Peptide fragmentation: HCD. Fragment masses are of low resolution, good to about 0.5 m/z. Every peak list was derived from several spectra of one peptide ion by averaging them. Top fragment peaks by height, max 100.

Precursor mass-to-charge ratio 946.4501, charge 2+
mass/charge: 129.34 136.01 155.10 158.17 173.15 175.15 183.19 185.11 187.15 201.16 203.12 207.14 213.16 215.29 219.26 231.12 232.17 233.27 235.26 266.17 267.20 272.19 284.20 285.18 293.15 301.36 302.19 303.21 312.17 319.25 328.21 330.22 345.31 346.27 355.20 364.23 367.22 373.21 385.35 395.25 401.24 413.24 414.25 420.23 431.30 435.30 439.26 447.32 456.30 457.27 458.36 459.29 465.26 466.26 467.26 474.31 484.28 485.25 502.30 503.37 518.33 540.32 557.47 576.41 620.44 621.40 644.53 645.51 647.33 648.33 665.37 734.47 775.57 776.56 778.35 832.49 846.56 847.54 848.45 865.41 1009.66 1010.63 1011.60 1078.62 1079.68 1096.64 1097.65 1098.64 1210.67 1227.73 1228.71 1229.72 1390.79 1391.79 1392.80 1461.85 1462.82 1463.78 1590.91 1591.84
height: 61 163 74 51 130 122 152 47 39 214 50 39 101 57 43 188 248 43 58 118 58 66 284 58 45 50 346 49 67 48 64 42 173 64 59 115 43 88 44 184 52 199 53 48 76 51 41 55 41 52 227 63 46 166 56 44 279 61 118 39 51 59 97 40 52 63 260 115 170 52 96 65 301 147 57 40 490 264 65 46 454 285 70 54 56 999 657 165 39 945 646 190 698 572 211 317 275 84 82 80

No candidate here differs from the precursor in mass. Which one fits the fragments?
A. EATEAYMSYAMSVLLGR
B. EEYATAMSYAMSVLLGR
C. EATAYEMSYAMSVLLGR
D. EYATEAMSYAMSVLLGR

EATEAYMSYAMSVLLGR, listed as A. A count of matched b and y ions gives 19 for A, 12 for B, 16 for C and 15 for D.

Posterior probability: 0.99
Peaks accounted for:
136.01  imm(Y)
158.17  y1-NH3
173.15  a2
175.15  y1
183.19  b2-H2O
201.16  b2
215.29  y2-NH3
232.17  y2
284.20  b3-H2O
302.19  b3
328.21  y3-NH3
345.31  y3
413.24  b4-H2O
431.30  b4
458.36  y4
459.29  y4 isotope
474.31  a5
484.28  b5-H2O
502.30  b5
503.37  b5 isotope
557.47  y5
644.53  y6
645.51  y6 isotope
647.33  b6-H2O
665.37  b6
775.57  y7
776.56  y7 isotope
778.35  b7-H2O
846.56  y8
847.54  y8 isotope
865.41  b8-H2O
1009.66  y9
1010.63  y9 isotope
1078.62  y10-H2O
1079.68  y10-NH3
1096.64  y10
1097.65  y10 isotope
1210.67  y11-NH3
1227.73  y11
1228.71  y11 isotope
1390.79  y12
1391.79  y12 isotope
1461.85  y13
1462.82  y13 isotope
1590.91  y14
1591.84  y14 isotope